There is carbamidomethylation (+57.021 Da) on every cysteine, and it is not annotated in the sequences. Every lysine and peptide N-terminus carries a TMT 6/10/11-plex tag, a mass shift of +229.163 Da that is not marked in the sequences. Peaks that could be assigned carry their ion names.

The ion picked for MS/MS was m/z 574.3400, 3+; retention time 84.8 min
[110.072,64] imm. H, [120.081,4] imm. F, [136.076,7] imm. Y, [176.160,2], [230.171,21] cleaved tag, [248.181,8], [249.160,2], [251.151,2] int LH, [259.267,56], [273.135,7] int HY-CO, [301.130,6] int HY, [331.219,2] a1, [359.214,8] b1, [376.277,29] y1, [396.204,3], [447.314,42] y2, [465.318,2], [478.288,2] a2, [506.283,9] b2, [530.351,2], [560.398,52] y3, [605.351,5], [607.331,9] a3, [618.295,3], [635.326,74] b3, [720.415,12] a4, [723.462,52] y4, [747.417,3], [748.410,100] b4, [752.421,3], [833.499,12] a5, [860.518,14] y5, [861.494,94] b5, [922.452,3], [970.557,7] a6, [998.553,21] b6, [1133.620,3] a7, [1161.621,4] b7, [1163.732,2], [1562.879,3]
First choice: EFELLHYLAK (secure)
Modified residues: only the fixed ones
Chemical formula: C77[13C]8H131N15[15N]2O20
Error: +0.9 ppm
Intensity explained: 87%
Bond coverage: 9 of 9
Source protein: Transcriptional regulatory protein WalR (walR, P37478)
Position in protein: 162-171
Measured neutral mass: 1719.998 Da
Stretches of unproven order: none

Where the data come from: Sample organism: Bacillus subtilis PY79. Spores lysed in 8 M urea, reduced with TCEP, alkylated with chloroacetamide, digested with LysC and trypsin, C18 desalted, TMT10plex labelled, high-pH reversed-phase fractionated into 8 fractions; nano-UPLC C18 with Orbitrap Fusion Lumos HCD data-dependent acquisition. The peptides result from digestion with trypsin.